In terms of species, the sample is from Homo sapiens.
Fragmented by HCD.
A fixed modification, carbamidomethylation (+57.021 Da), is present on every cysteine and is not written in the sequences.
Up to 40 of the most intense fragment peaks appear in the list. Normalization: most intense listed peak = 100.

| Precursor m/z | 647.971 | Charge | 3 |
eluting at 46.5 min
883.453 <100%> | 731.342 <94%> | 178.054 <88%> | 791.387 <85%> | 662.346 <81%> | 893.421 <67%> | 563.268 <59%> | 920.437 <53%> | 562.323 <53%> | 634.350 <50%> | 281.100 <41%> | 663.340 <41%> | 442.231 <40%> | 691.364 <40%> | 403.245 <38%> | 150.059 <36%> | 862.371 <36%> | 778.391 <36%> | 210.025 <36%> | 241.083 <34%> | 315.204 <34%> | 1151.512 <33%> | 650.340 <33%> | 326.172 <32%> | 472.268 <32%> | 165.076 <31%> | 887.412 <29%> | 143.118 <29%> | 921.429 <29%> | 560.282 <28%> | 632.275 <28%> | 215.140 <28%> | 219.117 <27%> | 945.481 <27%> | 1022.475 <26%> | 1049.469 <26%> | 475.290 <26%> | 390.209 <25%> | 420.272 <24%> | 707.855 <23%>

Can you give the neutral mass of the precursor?
First m/z − 1.00728, then × 3: 1940.891 Da.

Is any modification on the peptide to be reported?
Negative.

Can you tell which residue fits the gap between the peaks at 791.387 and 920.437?
Gap 129.050: glutamate (E), residue mass 129.043.

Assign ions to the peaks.
791.387: b6
662.346: b5
893.421: y8
563.268: b4
920.437: b7
562.323: y5
634.350: a5
691.364: y6
403.245: b3
778.391: y7
1151.512: y10
632.275: y11-NH3++
1022.475: y9
1049.469: b8
475.290: y4

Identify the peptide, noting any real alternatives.
- RVFCVEEEDSESSLQK (confidence 99%)

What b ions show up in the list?
b3, b4, b5, b6, b7 and b8.

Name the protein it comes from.
Ribosomal RNA processing protein 1 homolog B (RRP1B, Q14684), residues 383 to 398.

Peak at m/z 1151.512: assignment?
m/z 1151.512 is assigned as y10, that is, the last 10 residues (EEDSESSLQK), charge 1+.